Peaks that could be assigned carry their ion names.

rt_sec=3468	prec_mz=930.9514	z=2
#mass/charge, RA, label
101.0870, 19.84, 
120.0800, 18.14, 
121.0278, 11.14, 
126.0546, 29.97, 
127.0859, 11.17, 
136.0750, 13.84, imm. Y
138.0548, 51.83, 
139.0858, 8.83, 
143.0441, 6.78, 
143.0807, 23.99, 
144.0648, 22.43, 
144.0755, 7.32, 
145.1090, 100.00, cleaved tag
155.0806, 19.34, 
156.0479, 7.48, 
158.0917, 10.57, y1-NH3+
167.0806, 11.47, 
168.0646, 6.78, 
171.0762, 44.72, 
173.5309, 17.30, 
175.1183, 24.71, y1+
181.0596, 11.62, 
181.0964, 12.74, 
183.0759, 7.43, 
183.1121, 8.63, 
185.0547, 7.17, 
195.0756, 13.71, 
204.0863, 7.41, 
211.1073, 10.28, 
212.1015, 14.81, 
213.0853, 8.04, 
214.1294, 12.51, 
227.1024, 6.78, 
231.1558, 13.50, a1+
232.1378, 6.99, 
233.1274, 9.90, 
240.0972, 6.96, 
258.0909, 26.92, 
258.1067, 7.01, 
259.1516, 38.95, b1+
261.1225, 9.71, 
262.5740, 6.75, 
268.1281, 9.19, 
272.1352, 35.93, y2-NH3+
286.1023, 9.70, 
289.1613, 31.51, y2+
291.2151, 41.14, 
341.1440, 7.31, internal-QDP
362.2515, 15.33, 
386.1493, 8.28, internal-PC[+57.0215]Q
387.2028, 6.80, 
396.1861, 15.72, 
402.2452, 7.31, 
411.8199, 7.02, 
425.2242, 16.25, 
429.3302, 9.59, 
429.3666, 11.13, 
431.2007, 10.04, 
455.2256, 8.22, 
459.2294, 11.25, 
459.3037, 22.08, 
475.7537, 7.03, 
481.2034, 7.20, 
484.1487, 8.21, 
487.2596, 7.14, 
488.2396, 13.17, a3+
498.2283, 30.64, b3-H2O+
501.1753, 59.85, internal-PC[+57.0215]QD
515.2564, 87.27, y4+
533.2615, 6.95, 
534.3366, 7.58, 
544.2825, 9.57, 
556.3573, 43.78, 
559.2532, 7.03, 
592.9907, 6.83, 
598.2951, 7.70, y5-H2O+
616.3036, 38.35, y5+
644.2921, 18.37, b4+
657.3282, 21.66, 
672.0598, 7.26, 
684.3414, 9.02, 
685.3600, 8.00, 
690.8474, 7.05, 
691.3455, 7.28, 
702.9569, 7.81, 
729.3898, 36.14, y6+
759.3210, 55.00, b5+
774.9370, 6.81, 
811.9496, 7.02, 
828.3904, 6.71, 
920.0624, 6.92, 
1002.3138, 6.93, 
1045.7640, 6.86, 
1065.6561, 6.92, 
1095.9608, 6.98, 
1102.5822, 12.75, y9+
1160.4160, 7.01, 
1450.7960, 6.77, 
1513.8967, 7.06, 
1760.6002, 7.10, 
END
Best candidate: [+144.1021]-NPC[+57.0215]QDPYILTPENR - 99%
Modified residues: an iTRAQ 4-plex tag on the N-terminus and carbamidomethylation on C3
Elemental formula: C77[13C]3H125N22[15N]O26S
Explained intensity: 40%
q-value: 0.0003
From protein: EGF-containing fibulin-like extracellular matrix protein 1 (EFEMP1, Q12805)
Location: 363-376
Taxon: Homo sapiens
Neutral mass: 1859.888 Da
Order not shown by the fragments: P2-Q4, P6-I8, P11-E12

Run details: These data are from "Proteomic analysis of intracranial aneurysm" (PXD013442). The sample is from Homo sapiens. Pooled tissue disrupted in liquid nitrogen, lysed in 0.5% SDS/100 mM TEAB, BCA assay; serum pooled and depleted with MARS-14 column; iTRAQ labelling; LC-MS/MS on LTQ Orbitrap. Conditions of this sample: material: brain vessel tissue; groups in itraq mix: control and three intracranial aneurysm subgroups (pooled). The digestion used trypsin. Fragment spectra were generated by HCD and measured on LTQ Orbitrap.